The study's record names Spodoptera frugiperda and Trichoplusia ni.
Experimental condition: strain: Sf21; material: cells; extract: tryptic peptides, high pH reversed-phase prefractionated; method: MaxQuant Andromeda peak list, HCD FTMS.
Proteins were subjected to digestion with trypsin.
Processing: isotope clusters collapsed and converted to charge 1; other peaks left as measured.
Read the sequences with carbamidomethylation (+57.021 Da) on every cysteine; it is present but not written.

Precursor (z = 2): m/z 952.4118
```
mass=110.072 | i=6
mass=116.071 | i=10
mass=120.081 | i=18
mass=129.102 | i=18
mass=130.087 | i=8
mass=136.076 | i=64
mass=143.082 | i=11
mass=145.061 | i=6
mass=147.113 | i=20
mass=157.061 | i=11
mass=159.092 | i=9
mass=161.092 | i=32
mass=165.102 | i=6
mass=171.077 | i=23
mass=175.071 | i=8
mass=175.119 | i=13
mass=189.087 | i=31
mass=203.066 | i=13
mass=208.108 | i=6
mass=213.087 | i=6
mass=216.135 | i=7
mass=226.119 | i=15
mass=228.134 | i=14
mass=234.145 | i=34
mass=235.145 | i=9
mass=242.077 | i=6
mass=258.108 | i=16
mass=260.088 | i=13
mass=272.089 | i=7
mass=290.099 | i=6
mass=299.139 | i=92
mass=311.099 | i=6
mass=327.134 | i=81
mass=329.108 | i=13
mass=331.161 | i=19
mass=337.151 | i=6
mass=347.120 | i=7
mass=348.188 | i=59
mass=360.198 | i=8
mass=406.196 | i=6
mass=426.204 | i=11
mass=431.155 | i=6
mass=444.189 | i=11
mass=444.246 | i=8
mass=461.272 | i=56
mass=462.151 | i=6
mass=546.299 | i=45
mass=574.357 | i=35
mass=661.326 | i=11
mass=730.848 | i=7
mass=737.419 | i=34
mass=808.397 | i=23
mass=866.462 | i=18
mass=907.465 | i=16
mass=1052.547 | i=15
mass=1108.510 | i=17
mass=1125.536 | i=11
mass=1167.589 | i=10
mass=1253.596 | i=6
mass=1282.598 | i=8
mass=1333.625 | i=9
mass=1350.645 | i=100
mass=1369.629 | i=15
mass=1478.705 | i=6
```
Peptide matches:
1. TSSDGSSDDWEYLLNSK (99%)
Precursor error: -1.5 ppm
Cleavages seen: 11 of 16
Precursor neutral mass: 1902.809 Da
Peak annotations:
m/z 136.076: imm(Y)
m/z 348.188: y_3
m/z 461.272: y_4
m/z 574.357: y_5
m/z 234.145: y_2
m/z 737.419: y_6
m/z 161.092: a_2
m/z 189.087: b_2
m/z 171.077: b_2-H2O
m/z 147.113: y_1
m/z 331.161: y_3-NH3
m/z 129.102: y_1-H2O
m/z 866.462: y_7
m/z 258.108: b_3-H2O
m/z 1052.547: y_8
m/z 1369.629: y_11
m/z 228.134: internal LN
m/z 260.088: internal SDG
m/z 203.066: internal SD
m/z 157.061: internal SS-H2O
m/z 159.092: imm(W)
m/z 130.087: y_1-NH3
m/z 444.246: y_4-NH3
m/z 175.071: internal SS
m/z 1282.598: y_10
m/z 216.135: y_2-H2O
m/z 347.120: internal SSDG
m/z 272.089: internal SSD-H2O
m/z 242.077: internal SDG-H2O
m/z 145.061: internal GS
m/z 406.196: internal EYL
m/z 431.155: internal DWE
m/z 290.099: internal SSD